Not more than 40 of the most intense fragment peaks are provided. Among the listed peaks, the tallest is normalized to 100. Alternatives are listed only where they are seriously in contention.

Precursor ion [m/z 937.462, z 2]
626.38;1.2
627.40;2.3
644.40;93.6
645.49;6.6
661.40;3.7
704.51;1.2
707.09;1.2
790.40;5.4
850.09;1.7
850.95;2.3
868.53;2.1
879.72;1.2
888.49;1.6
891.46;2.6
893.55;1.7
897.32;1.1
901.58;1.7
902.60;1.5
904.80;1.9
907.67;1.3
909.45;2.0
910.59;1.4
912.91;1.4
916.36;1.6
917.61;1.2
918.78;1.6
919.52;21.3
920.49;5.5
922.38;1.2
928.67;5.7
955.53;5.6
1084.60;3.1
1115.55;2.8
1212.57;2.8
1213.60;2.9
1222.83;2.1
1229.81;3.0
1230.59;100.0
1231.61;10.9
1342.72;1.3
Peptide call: (tmt)-SSQEEEPVDPQLMR
How sure: 0.90
Other contenders: none
Matched intensity: 87%
Cleavages seen: 5 of 13
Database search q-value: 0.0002
Protein's organism: Homo sapiens
Fragment matches: 644.40: y5 | 955.53: y8 | 1084.60: y9 | 661.40: b4 | 790.40: b5 | 919.52: b6 | 1115.55: b8 | 1230.59: b9 | 627.40: y5-NH3 | 1212.57: b9-H2O | 891.46: a6 | 928.67: p-H2O^2+ | 645.49: y5 isotope | 920.49: b6 isotope | 1231.61: b9 isotope

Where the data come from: The analysed material came from Homo sapiens. The peptides result from digestion with trypsin. Fragmentation was carried out by CID, with Orbitrap Fusion Lumos as the instrument. Low-resolution MS/MS; allow 0.5 m/z on fragment masses.